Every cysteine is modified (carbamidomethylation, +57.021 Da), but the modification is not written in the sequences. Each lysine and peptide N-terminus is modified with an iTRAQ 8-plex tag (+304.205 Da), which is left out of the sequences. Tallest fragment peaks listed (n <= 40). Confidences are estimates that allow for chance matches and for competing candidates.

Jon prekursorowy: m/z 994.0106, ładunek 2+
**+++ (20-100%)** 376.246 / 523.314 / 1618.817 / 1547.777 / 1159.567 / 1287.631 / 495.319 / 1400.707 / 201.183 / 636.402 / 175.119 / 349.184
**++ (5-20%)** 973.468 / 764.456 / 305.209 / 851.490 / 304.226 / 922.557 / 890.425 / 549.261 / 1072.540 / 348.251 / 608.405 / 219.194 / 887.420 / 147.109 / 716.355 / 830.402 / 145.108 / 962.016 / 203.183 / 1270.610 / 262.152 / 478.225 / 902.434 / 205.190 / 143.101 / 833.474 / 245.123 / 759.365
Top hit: AFLQSVM(+15.99)NNIAESSR
Est. probability: 0.99
Could also be: -
Mods: oxidation on M7
Chemical formula: C77[13C]7H139N24[15N]O28S
Calculated monoisotopic mass: 1986.0147 Da
Share of listed intensity explained: 73%
Bond coverage: 11 of 14
From protein: Uncharacterized protein (PTTT1_LOCUS23525, A0A8J9X434)
Protein's organism: Phaeodactylum tricornutum
Measured neutral mass: 1986.007 Da
Order taken from the database: V6-M7, N8-I10
Explained peaks: y1 (175.12), y2-NH3 (245.12), y2 (262.15), cleaved tag (305.21), a1 (348.25), y3 (349.18), b1 (376.25), y4 (478.23), a2 (495.32), b2 (523.31), y5 (549.26), a3 (608.41), b3 (636.40), y7-NH3 (759.37), b4 (764.46), b5-H2O (833.47), b5 (851.49), y8 (890.43), parent-CH4SO++ (962.02), y9-CH4SO (973.47), y10-CH4SO (1072.54), y11-CH4SO (1159.57), y12-CH4SO (1287.63), y13-CH4SO (1400.71), y14-CH4SO (1547.78)

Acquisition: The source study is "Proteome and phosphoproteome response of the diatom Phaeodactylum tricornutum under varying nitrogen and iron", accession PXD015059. Organism of origin: Phaeodactylum tricornutum. Recorded for this sample: material: cells. The enzyme used for digestion was trypsin. Instrument for these spectra: LTQ Orbitrap Velos.